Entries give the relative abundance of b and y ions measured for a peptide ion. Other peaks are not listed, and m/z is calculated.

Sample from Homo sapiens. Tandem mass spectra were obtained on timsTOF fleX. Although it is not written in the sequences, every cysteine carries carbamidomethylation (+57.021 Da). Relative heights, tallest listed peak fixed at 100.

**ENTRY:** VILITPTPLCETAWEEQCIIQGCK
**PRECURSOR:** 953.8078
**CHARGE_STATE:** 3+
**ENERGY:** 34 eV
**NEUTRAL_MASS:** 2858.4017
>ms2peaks
1211.048,"100"[y20^2] 738.476,"90"[b7]
605.308,"88"[y5] 307.143,"87"[y2]
439.328,"80"[b4] 364.165,"72"[y3]
326.244,"71"[b3] 1160.524,"71"[y19^2]
492.223,"69"[y4] 725.826,"61"[y11^2]
1135.523,"61"[y9] 540.376,"59"[b5]
718.392,"59"[y6] 1267.590,"59"[y21^2]
632.787,"58"[y10^2] 1264.566,"49"[y10]
761.345,"42"[y12^2] 568.265,"29"[y9^2]
878.422,"23"[y7] 1409.771,"23"[b13]
1006.481,"19"[y8]

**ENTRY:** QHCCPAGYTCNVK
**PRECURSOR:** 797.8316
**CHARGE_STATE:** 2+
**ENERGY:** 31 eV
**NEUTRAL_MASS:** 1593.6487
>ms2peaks
586.186,"100"[b4] 784.366,"84"[y6]
1329.538,"74"[y11] 841.387,"72"[y7]
520.255,"64"[y4] 266.125,"57"[b2]
1349.482,"53"[b11] 621.302,"46"[y5]
426.155,"40"[b3] 974.361,"38"[b8]
1009.477,"33"[y9] 1169.508,"11"[y10]

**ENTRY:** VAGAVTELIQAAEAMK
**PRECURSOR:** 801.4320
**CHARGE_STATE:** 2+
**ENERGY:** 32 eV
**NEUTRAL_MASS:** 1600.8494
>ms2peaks
398.240,"100"[b5] 1303.693,"67"[y12]
861.450,"50"[y8] 741.414,"50"[b8]
1124.631,"50"[b12] 620.307,"49"[y6]
1204.624,"46"[y11] 748.366,"42"[y7]
549.270,"36"[y5] 982.557,"26"[b10]

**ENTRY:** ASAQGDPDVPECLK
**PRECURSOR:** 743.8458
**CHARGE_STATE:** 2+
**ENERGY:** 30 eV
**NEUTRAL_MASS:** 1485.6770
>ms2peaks
646.323,"100"[y5] 1129.519,"47"[y10]
957.471,"45"[y8] 420.228,"41"[y3]
841.369,"36"[b9] 742.300,"34"[b8]
358.172,"34"[b4] 745.391,"34"[y6]
530.221,"32"[b6] 415.194,"29"[b5]
1072.498,"21"[y9] 1257.578,"21"[y11]
860.418,"20"[y7]

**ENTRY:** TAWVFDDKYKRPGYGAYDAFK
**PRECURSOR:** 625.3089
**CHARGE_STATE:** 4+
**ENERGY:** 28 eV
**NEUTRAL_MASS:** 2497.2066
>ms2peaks
714.346,"100"[y6] 889.947,"80"[y15^2]
622.807,"72"[y11^2] 947.460,"59"[y16^2]
832.433,"55"[y14^2] 294.181,"53"[y2]
480.245,"51"[y4] 359.171,"49"[b3]
1020.994,"46"[y17^2] 686.854,"39"[y12^2]
1088.505,"38"[y10] 365.218,"33"[y3]
1126.520,"31"[b9]

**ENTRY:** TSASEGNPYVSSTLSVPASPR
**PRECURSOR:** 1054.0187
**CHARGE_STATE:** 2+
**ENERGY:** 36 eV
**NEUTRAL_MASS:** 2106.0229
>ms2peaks
1180.512,"100"[b12] 1460.774,"100"[y14]
1101.590,"90"[y11] 527.294,"88"[y5]
647.263,"87"[b7] 1006.448,"60"[b10]
1014.558,"54"[y10] 1580.744,"36"[b16]

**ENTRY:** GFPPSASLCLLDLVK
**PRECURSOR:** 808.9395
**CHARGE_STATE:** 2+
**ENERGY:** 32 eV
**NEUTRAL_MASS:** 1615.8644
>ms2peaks
474.292,"100"[y4] 644.304,"97"[b7]
302.150,"88"[b3] 246.181,"87"[y2]
557.272,"73"[b6] 587.376,"63"[y5]
1315.729,"55"[y12] 860.491,"48"[y7]
1060.607,"47"[y9] 973.575,"46"[y8]
1131.644,"40"[y10] 917.419,"20"[b9]

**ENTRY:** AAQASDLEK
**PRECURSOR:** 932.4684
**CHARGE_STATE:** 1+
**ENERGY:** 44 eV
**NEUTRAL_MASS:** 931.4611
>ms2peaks
662.336,"100"[y6] 790.394,"87"[y7]
657.320,"79"[b7] 271.140,"75"[b3]
504.266,"73"[y4] 276.155,"70"[y2]
389.239,"48"[y3] 591.298,"29"[y5]
786.363,"28"[b8]

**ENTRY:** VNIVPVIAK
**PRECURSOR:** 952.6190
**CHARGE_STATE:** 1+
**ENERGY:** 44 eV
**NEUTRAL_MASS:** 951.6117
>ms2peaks
327.203,"100"[b3] 527.355,"86"[y5]
806.513,"64"[b8] 735.476,"57"[b7]
622.392,"52"[b6] 426.271,"51"[b4]
214.119,"10"[b2]

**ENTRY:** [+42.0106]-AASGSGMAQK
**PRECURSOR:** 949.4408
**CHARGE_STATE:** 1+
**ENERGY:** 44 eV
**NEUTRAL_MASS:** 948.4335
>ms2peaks
604.240,"100"[b7] 346.208,"51"[y3]
675.277,"48"[b8] 534.270,"47"[y5]
678.324,"33"[y7] 836.393,"32"[y9]
621.302,"28"[y6] 765.356,"27"[y8]
803.335,"16"[b9] 473.199,"14"[b6]

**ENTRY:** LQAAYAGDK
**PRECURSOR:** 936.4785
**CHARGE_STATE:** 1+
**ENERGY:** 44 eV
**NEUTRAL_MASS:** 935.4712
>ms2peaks
618.325,"100"[b6] 695.336,"92"[y7]
553.262,"79"[y5] 547.287,"66"[b5]
624.299,"62"[y6] 390.198,"57"[y4]
675.346,"42"[b7]

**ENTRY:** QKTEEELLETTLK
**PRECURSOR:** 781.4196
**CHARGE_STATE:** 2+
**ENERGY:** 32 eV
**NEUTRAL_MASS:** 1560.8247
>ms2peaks
858.420,"100"[b7] 1305.678,"88"[y11]
591.335,"87"[y5] 971.504,"70"[b8]
462.292,"68"[y4] 487.251,"56"[b4]
361.245,"55"[y3] 946.546,"55"[y8]
616.294,"54"[b5] 704.419,"52"[y6]
817.503,"41"[y7] 1415.726,"40"[b12]
1075.588,"39"[y9] 745.336,"10"[b6]

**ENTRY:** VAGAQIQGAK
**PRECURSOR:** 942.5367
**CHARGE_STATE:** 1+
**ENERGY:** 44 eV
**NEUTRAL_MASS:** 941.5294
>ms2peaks
796.431,"100"[b9] 668.373,"61"[b7]
403.230,"52"[y4] 540.314,"52"[b6]
772.431,"50"[y8] 516.314,"36"[y5]
644.373,"33"[y6] 725.394,"32"[b8]

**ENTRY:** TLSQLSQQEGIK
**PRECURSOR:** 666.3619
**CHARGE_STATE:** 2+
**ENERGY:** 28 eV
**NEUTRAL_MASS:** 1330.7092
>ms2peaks
630.346,"100"[b6] 446.261,"85"[y4]
543.314,"82"[b5] 702.378,"78"[y6]
574.320,"76"[y5] 789.410,"75"[y7]
1015.505,"67"[b9] 886.463,"63"[b8]
317.218,"60"[y3] 902.494,"43"[y8]
1030.553,"25"[y9] 1117.585,"23"[y10]